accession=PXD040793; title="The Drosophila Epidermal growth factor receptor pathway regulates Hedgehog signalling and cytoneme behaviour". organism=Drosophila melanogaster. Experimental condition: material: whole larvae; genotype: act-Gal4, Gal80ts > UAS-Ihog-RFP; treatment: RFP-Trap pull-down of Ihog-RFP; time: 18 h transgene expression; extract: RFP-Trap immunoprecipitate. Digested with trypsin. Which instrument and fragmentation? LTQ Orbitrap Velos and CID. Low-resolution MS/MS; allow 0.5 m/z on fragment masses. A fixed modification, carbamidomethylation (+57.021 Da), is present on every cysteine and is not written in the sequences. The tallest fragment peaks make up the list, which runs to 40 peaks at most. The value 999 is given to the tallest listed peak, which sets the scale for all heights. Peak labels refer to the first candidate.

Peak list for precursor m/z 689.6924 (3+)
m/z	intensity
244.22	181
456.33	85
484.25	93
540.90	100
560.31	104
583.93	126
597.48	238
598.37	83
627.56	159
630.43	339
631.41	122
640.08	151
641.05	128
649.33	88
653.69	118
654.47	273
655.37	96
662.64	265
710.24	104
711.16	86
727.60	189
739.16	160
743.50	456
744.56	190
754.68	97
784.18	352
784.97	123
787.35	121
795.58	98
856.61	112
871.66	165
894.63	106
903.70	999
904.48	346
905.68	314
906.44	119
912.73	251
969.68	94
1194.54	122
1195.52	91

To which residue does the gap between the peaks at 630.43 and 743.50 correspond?
The residue matching the gap of 113.07 is leucine or isoleucine (L/I), residue mass 113.08.

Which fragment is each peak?
244.22	y(2)
630.43	y(6)
743.50	y(7)
856.61	y(8)
969.68	y(9)
627.56	y(11)(2+)
727.60	y(13)(2+)
784.18	y(14)(2+)
912.73	b(16)(2+)
484.25	b(4)-NH3
540.90	b(9)-H2O(2+)
739.16	b(13)-H2O(2+)
795.58	b(14)-H2O(2+)
903.70	b(16)-H2O(2+)
597.48	b(10)-H2O(2+) or b(5)-NH3
631.41	y(6) iso1
744.56	y(7) iso1

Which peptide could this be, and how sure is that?
QEGWLAEHM[+15.9949]LILGITDPK
Posterior probability: 99%
Other candidates: none found

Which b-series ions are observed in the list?
b16.

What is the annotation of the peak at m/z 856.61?
mz=856.61; ion=y(8); description=the last 8 residues (ILGITDPK), charge 1+